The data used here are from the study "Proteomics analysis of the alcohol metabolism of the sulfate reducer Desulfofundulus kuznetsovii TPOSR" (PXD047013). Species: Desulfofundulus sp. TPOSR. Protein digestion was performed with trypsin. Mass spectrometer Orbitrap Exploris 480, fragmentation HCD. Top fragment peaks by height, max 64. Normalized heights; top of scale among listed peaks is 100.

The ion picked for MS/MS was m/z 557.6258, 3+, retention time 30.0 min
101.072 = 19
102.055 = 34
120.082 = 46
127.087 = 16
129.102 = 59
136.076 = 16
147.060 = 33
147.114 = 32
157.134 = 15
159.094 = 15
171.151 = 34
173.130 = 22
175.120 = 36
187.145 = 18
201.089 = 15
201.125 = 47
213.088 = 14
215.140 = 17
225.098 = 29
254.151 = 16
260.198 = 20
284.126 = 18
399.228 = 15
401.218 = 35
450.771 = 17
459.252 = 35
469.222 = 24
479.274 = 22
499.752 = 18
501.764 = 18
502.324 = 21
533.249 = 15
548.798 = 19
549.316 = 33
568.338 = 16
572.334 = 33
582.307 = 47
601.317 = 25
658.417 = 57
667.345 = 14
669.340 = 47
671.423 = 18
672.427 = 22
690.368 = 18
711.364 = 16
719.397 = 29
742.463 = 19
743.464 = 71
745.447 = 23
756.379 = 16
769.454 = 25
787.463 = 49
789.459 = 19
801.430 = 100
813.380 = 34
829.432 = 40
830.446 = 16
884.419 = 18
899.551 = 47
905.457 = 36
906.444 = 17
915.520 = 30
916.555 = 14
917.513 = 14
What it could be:
#1 SHPFLC[+71.0371]GAEGVELIK 0.99
Molecular formula: C75H119N19O22S | Calculated mass: 1669.8498 Da | Share of listed intensity explained: 32% | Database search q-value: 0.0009 | Protein: Putative adenylylsulfate reductase-associated electron transfer protein QmoB (SAMN02745219_03060, A0A1M6L585) | Stretches of unproven order: S1-H2, P3-F4, G10-V11
Peaks accounted for:
immonium E: 102.055
immonium F: 120.082
y1-H2O: 129.102
y1: 147.114
y3^2+: 187.145
b2: 225.098
y2: 260.198
int GVEL: 399.228
b4: 469.222
y4: 502.324
b5: 582.307
y6: 658.417
y7-H2O: 769.454
y7: 787.463
b7: 813.380
b8: 884.419
y9: 915.520